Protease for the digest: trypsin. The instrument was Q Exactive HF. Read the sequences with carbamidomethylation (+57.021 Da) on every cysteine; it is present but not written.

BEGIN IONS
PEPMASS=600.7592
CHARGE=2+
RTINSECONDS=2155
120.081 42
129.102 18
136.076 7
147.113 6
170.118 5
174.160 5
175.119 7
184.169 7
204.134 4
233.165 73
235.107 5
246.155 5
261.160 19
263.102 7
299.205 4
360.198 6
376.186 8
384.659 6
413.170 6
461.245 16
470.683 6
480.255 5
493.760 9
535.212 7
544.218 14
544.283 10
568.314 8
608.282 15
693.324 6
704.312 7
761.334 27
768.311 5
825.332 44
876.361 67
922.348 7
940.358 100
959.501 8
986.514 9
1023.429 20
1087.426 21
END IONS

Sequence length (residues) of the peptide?
10 residues.

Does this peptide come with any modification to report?
Yes, modified as follows: oxidation on M6.

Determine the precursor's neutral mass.
That works out to 1199.504 Da: (m/z − 1.00728) × 2.

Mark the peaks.
175.12  y1 +R
246.16  y2 +A
360.20  y3 +N
461.25  y4 +T
608.28  y5 +M[Oxidation]
768.31  y6 +C
384.66  y6^2+
825.33  y7 +G
413.17  y7^2+
940.36  y8 +D
470.68  y8^2+
1087.43  y9 +F
544.22  y9^2+
261.16  b2 +IF
376.19  b3 +D
544.28  y5-CH4SO
704.31  y6-CH4SO
761.33  y7-CH4SO
876.36  y8-CH4SO
922.35  y8-H2O
1023.43  y9-CH4SO
535.21  y9-H2O^2+
233.17  a2
235.11  int FD-CO
263.10  int FD
120.08  immonium F

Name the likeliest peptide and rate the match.
IFDGCM[Oxidation]TNAR (confident)

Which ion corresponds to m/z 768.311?
The signal at m/z 768.311 corresponds to y6, namely the last 6 residues (CMTNAR), charge 1+.